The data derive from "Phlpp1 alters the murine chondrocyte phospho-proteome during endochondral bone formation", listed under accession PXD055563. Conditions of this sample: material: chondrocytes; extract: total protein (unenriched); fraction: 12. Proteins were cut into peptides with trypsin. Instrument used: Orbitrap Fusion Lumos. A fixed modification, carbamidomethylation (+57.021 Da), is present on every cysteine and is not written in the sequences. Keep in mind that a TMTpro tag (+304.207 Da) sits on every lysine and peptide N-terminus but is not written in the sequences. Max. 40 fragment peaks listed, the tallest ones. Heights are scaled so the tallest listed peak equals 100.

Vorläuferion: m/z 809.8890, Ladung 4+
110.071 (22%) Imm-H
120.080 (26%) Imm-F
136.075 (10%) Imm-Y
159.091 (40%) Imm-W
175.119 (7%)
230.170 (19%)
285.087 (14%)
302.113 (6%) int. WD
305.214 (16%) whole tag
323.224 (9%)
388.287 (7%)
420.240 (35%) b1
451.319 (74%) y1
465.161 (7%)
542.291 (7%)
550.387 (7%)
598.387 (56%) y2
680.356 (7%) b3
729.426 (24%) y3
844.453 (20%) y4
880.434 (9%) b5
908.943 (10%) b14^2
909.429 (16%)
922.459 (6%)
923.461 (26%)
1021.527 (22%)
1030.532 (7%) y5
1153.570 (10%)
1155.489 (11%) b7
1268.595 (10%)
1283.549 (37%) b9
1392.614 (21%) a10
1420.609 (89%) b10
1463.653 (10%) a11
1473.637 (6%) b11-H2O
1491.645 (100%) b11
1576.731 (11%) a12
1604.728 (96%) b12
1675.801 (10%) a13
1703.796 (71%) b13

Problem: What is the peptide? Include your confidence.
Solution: DPYEACDGAHALVICTEWDMFK, 99%

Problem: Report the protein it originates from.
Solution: UDP-glucose 6-dehydrogenase (Ugdh, O70475), residues 400 to 421.

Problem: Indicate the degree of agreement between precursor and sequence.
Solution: From the calculated m/z, 809.8891, an error of -0.1 ppm follows.

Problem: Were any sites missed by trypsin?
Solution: No missed sites.